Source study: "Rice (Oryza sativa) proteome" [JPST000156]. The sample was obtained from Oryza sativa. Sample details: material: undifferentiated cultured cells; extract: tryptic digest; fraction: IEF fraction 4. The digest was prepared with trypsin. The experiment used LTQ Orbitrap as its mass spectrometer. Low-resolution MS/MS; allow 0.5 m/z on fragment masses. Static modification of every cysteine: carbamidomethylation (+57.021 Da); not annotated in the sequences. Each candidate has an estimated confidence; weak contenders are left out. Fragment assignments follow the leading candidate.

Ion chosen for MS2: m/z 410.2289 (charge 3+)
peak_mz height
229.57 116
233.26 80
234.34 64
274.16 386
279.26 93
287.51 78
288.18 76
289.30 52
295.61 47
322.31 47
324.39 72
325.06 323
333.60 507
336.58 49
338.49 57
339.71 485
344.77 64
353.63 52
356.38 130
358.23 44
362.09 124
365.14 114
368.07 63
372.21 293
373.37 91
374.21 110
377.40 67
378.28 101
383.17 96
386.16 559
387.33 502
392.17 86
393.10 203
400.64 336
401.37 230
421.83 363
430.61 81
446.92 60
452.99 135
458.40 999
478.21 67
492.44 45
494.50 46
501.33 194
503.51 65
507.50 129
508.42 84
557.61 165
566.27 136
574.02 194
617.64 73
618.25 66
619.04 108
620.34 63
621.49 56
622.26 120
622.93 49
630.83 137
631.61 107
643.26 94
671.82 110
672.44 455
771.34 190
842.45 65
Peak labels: y_2 (274.16), y_4 (458.40), y_5 (557.61), y_5 2+ (279.26), y_6 2+ (344.77), b_6 (672.44), b_7 (771.34), b_7 2+ (386.16), b_8 (842.45), b_8 2+ (421.83), b_9 2+ (478.21)
ID: KPEADMVALVR (95%)
Modifications: none | Chemical formula: C53H93N15O16S | Theoretical neutral mass: 1227.6645 Da | Precursor error: +0.3 ppm | Backbone bonds with an ion: 5 of 10 | Protein: Probable aldo-keto reductase 3 (Os04g0339400, Q7XQ45) | Protein's organism: Oryza sativa | Residues the ladder does not order: K1-D5, V10-R11